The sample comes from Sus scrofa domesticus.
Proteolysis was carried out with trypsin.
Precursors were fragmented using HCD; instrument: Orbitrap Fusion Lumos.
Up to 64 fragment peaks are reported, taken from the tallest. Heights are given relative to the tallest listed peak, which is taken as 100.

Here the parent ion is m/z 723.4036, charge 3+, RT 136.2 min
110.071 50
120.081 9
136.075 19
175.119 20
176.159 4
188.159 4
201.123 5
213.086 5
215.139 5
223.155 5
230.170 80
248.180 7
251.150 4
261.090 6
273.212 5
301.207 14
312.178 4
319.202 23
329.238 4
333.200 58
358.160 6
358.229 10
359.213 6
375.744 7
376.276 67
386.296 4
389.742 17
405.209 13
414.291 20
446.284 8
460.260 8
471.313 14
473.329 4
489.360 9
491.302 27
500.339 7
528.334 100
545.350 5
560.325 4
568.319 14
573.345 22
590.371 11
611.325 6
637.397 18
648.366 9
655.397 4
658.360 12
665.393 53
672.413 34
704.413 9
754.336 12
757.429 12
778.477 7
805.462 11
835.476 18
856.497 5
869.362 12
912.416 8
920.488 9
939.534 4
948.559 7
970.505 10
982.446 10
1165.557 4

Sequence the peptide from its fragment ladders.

The precursor at m/z 723.4036 with charge 3+ has a neutral mass of 2167.189 Da.

y series, C-terminal residue first, counted from water plus a proton (19.018):
y1 376.276: +357.258 = K(+229.16)
y2 491.302: +115.026 = D
y3 590.371: +99.069 = V
y4 704.413: +114.042 = N
y5 805.462: +101.049 = T
y6 920.488: +115.026 = D
Step from the last y ion to MH+: 1247.71 = an unread stretch

b fragments, read from the N-terminus, starting with one proton (1.007):
b1 301.207: +300.200 = A with the terminal +229.16
b2 414.291: +113.084 = L/I
b3 528.334: +114.043 = N
b4 665.393: +137.059 = H
b5 778.477: +113.084 = L/I

b 778.477 plus y 920.488 differs from the neutral mass plus two protons by 470.24 = an unread stretch

Combined: (tmt)-ALNHL[470.24]DTNVDK(tmt). These steps give only the mass of each gap. Mass does not tell L from I, so L stands for either.

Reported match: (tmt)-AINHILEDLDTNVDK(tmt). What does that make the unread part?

The gap of 470.24 is LEDL, calculated 470.238.
The whole peptide comes to 2167.189 Da, against 2167.189 measured.

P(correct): 99%
Peak annotations: {"110.07": "immonium H", "223.16": "int. HI-CO", "230.17": "whole tag", "251.15": "int. HI", "273.21": "a(1)", "301.21": "b(1)", "333.20": "b(4)^2", "358.16": "int. LED", "376.28": "y(1)", "386.30": "a(2)", "389.74": "b(5)^2", "414.29": "b(2)", "446.28": "b(6)^2", "491.30": "y(2)", "500.34": "a(3)", "528.33": "b(3)", "568.32": "b(8)^2", "573.35": "y(3)-NH3", "590.37": "y(3)", "637.40": "a(4)", "648.37": "b(4)-NH3", "665.39": "b(4)", "704.41": "y(4)", "778.48": "b(5)", "805.46": "y(5)", "920.49": "y(6)"}